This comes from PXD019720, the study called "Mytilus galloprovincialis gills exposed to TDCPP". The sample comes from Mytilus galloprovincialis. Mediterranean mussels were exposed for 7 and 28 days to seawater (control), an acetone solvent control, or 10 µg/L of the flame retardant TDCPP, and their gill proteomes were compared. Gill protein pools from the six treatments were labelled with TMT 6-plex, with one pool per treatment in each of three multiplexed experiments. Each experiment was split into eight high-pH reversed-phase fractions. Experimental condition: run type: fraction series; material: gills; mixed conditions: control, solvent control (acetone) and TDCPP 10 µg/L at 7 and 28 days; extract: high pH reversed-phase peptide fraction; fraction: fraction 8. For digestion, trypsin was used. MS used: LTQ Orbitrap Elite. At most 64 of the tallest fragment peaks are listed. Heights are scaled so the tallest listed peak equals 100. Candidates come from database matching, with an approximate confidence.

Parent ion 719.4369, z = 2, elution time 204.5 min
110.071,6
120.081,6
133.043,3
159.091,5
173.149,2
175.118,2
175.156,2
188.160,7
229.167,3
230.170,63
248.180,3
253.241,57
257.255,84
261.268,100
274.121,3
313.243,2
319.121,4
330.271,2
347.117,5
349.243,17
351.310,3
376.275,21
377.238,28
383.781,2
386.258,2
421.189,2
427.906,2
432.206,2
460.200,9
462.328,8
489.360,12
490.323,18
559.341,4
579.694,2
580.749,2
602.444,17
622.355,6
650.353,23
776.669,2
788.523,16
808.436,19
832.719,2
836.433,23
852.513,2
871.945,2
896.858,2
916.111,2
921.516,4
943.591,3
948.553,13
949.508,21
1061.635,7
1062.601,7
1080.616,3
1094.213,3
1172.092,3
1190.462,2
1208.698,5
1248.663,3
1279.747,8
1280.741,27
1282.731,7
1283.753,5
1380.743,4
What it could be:
* [TMT6plex]-FIC[Carbamidomethyl]WLLK[TMT6plex], probability 99%
Mods: a TMT 6/10/11-plex tag on the N-terminus, carbamidomethylation on C3 and a TMT 6/10/11-plex tag on K7
Chemical formula: C65[13C]8H114N12[15N]2O13S
Monoisotopic mass: 1436.8620 Da
Precursor error: -1.9 ppm
Intensity explained: 47%
Neutral mass: 1436.859 Da
Residues whose order the peaks leave open: none
What each peak is:
120.081  imm. F
133.043  imm. C(cam)
159.091  imm. W
230.170  cleaved tag
349.243  a1+
376.275  y1+
377.238  b1+
460.200  int(IC[Carbamidomethyl]W)
462.328  a2+
489.360  y2+
490.323  b2+
602.444  y3+
622.355  a3+
650.353  b3+
788.523  y4+
808.436  a4+
836.433  b4+
921.516  a5+
948.553  y5+
949.508  b5+
1061.635  y6+
1062.601  b6+